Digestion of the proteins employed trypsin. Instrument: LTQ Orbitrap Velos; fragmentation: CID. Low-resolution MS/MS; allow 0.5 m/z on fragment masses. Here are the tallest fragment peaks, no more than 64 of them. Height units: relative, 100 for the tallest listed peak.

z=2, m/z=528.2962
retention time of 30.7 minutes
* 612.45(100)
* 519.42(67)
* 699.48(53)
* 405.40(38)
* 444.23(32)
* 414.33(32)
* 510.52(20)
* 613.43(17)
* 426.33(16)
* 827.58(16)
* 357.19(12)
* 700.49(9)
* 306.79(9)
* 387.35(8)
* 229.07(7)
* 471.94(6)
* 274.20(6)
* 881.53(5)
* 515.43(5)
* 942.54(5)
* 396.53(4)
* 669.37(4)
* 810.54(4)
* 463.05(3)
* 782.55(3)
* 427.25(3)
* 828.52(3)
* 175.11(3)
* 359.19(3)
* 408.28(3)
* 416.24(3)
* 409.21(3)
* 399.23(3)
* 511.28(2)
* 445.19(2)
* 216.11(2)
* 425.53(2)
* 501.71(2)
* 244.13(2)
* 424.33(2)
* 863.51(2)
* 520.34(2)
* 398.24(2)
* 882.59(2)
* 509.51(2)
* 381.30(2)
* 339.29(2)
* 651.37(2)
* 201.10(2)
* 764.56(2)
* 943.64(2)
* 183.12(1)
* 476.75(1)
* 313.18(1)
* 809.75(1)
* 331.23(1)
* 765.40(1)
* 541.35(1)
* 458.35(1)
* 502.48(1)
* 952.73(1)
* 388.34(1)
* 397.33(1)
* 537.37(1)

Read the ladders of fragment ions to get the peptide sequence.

Precursor m/z 528.2962 at 2+ works out to 1054.578 Da neutral mass.

We read the y series from the C-terminus, starting from water plus a proton (19.018):
y1 175.11: +156.09 = R
y2 274.20: +99.09 = V
y3 387.35: +113.15 = L/I
y(n) 515.43: +128.08 = a gap that fits K/Q, or A + G (order open)
y(n) 612.45: +97.02 = P
y(n) 699.48: +87.03 = S
y(n) 827.58: +128.10 = K/Q
y(n) 942.54: +114.96 = D
Step from the last y ion to MH+: 113.05 = L/I

b series, N-terminal end first, starting from the mass of a proton (1.007):
b2 229.07: +228.06 = a gap that fits D + L/I, or E + V, or M + P, or N + N (order open)
b3 357.19: +128.12 = K/Q
b4 444.23: +87.04 = S
b5 541.35: +97.12 = P
b(n) 669.37: +128.02 = a gap that fits K/Q, or A + G (order open)
b(n) 782.55: +113.18 = L/I
b(n) 881.53: +98.98 = V
From the end of the b ladder to the whole peptide (MH+, less water): 156.04 = R

Partial sequence: LD(K/Q)SP{128.02}LVR. Leu and Ile weigh the same, so both are written L.

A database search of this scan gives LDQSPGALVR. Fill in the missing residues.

- GA: calculated 128.059, observed 128.02
Total: 1054.577 Da calculated, 1054.578 Da from the precursor.

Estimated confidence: very high
Annotated peaks: 175.11 [y1], 229.07 [b2], 274.20 [y2], 306.79 [y6++], 357.19 [b3], 387.35 [y3], 388.34 [y3 M+1], 405.40 [y8-H2O++], 414.33 [y8++], 416.24 [a4], 426.33 [b4-H2O], 444.23 [b4], 445.19 [b4 M+1], 471.94 [y9++], 515.43 [y5], 519.42 [precursor-H2O++], 541.35 [b5], 612.45 [y6], 613.43 [y6 M+1], 669.37 [b7], 699.48 [y7], 700.49 [y7 M+1], 782.55 [b8], 810.54 [y8-NH3], 827.58 [y8], 828.52 [y8 M+1], 881.53 [b9], 882.59 [b9 M+1], 942.54 [y9], 943.64 [y9 M+1]